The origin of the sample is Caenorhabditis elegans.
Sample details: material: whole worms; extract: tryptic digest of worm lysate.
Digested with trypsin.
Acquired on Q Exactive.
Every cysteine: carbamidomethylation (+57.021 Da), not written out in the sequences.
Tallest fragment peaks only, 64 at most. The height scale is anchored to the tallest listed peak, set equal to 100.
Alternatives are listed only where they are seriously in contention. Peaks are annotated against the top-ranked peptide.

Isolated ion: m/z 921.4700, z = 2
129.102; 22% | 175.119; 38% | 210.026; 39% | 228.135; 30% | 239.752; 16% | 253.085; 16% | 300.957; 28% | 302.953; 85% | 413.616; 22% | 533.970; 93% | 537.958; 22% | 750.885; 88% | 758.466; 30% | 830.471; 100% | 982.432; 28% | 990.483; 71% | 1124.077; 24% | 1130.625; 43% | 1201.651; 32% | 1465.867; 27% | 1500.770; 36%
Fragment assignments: [(175.119, "y1+ +R"), (830.471, "y7+"), (1130.625, "y10+ +NSV"), (1201.651, "y11+ +A"), (1500.770, "y14+ +PSD"), (750.885, "y14++"), (228.135, "b2+ +IN")]
Peptide: INNPSDANSVSVDQLIR, strong, 90%
Modifications: none; Molecular formula: C76H128N24O29; Mass error: -1.3 ppm; Intensity explained: 41%; Bond coverage: 6 of 16; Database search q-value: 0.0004; Protein: Amidase domain-containing protein (faah-3, O45089); Position in protein: 155-171; Order taken from the database: I1-N2, P4-D6, N8-V10, S11-I16